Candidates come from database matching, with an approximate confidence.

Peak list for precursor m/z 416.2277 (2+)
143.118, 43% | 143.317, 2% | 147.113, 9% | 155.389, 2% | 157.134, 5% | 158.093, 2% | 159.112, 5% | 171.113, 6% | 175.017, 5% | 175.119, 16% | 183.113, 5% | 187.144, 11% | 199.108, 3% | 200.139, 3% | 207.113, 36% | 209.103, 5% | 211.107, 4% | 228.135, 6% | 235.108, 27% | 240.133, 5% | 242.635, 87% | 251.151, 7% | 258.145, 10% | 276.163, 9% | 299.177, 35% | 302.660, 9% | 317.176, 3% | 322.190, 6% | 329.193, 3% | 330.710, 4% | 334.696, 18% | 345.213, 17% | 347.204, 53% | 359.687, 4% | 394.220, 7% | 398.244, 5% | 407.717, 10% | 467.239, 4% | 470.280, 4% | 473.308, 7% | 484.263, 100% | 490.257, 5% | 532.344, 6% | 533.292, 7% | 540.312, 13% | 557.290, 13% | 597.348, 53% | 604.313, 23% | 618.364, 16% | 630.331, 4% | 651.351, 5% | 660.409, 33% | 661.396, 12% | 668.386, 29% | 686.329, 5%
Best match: YAIHATR, firm
Modified residues: none | Molecular formula: C37H58N12O10 | Theoretical neutral mass: 830.4399 Da | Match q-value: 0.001
What each peak is:
158.093  y1-NH3
175.119  y1
207.113  a2
209.103  int. HA
235.108  b2
242.635  y4^2
251.151  int. IH
299.177  y5^2
322.190  int. AIH
329.193  y3-H2O
334.696  y6^2
347.204  y3
407.717  p-NH3^2
467.239  b4-H2O
484.263  y4
597.348  y5
651.351  y6-NH3
668.386  y6

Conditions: The origin of the sample is Arabidopsis thaliana. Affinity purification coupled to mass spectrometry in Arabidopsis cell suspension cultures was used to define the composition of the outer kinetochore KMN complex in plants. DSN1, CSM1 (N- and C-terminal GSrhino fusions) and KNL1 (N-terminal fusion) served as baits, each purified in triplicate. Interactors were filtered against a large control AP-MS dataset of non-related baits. Arabidopsis cell cultures expressing GSrhino-tagged baits; GSrhino affinity pull-down, on-bead tryptic digestion; LC-MS/MS on Q Exactive; NSAF-based filtering against a control AP-MS dataset. Conditions of this sample: material: cell suspension culture; extract: GSrhino affinity purification, on-bead digest. enzyme=trypsin. Source instrument: Q Exactive.